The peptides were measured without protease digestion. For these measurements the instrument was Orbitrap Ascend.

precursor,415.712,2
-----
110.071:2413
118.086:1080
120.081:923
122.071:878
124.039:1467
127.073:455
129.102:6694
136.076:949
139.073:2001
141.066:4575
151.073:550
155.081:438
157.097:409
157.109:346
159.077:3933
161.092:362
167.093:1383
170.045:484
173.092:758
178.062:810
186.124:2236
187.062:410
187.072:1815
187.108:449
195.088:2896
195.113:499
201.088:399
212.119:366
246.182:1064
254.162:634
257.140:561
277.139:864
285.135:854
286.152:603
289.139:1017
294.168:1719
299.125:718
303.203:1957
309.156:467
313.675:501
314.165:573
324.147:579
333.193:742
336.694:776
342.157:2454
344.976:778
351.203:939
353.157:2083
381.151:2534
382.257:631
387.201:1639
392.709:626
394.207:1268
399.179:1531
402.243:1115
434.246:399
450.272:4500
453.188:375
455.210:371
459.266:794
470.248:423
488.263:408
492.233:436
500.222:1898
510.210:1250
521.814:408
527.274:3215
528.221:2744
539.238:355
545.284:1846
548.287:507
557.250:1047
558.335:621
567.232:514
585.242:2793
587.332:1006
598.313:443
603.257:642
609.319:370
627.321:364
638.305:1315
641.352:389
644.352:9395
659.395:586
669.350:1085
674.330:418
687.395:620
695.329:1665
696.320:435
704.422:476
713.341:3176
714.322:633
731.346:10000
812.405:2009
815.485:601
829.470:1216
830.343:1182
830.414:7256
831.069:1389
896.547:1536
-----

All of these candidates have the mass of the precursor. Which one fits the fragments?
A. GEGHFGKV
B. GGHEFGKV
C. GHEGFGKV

Final answer: A, GEGHFGKV.

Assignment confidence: firm, 99%
Matched peaks: 118.086 -> y1 | 246.182 -> y2 | 303.203 -> y3 | 450.272 -> y4 | 587.332 -> y5 | 294.168 -> y5²⁺ | 644.352 -> y6 | 387.201 -> y7²⁺ | 187.072 -> b2 | 381.151 -> b4 | 528.221 -> b5 | 585.242 -> b6 | 713.341 -> b7 | 627.321 -> y6-NH3 | 314.165 -> y6-NH3²⁺ | 510.210 -> b5-H2O | 567.232 -> b6-H2O | 695.329 -> b7-H2O | 159.077 -> a2 | 353.157 -> a4 | 500.222 -> a5 | 557.250 -> a6 | 830.414 -> parent | 333.193 -> internal-FGK | 342.157 -> internal-GHF | 399.179 -> internal-GHFG | 470.248 -> internal-HFGK | 110.071 -> immonium H | 120.081 -> immonium F